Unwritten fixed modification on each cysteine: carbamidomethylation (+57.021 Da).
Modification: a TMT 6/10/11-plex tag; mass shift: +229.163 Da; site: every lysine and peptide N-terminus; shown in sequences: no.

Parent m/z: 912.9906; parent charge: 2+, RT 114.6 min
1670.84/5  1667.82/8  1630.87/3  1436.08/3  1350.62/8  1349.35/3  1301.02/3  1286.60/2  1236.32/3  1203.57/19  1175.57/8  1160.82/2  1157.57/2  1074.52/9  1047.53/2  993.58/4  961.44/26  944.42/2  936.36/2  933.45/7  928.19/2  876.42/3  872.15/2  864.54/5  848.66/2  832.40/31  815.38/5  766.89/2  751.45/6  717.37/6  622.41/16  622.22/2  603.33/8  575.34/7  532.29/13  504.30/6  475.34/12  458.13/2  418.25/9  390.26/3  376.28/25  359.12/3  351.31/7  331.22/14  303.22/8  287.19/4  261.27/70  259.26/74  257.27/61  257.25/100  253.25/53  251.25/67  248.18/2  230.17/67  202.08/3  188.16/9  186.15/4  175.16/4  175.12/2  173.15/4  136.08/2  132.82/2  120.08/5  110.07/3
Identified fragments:
* 120.08 = imm(F)
* 230.17 = cleaved tag
* 303.22 = a(1)
* 331.22 = b(1)
* 359.12 = int(NDE)
* 376.28 = y(1)
* 390.26 = a(2)
* 418.25 = b(2)
* 475.34 = y(2)
* 504.30 = a(3)
* 532.29 = b(3)
* 575.34 = a(4)
* 603.33 = b(4)
* 622.41 = y(3)
* 717.37 = b(5)
* 751.45 = y(4)
* 815.38 = b(6)-NH3
* 832.40 = b(6)
* 864.54 = y(5)
* 933.45 = a(7)
* 944.42 = b(7)-NH3
* 961.44 = b(7)
* 993.58 = y(6)
* 1074.52 = b(8)
* 1175.57 = a(9)
* 1203.57 = b(9)
Rank 1: TSNANDELEFVK [confident, 99%]
PTMs: only the fixed ones | Formula: C74[13C]8H131N17[15N]2O27 | Precursor mass error: -0.2 ppm | Share of listed intensity explained: 38% | Backbone bonds with an ion: 11 of 11 | Observed mass: 1823.967 Da | Residues the ladder does not order: none

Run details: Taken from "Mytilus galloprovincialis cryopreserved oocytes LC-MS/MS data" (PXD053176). Derived from Mytilus galloprovincialis. The sample: material: oocytes; multiplexed conditions: seawater control, DMSO 1.5 M, ethylene glycol 1.5 M, each cryoprotectant with flash freezing or monitored slow freezing; fraction: 3. The proteins underwent trypsin digestion. The measurements were made on LTQ Orbitrap Elite.